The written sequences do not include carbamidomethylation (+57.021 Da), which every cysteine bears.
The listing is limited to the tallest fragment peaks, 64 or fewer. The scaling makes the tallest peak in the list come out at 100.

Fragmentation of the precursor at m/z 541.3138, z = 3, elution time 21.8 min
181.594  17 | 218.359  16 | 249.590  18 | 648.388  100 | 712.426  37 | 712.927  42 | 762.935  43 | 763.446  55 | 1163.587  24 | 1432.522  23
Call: PTQPLRPIATTTPTK
Conf.: uncertain
Lower-ranked matches: none found
Observed mass: 1620.920 Da
Labelled peaks:
y12++ 648.388
y14++ 762.935
y13++ 13C 712.927
y13++ 712.426

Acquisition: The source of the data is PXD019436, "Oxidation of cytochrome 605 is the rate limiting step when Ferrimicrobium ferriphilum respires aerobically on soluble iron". Biological source: Ferrimicrobium acidiphilum DSM 19497. Digestion enzyme: trypsin. Instrument and fragmentation method: Orbitrap Fusion, HCD.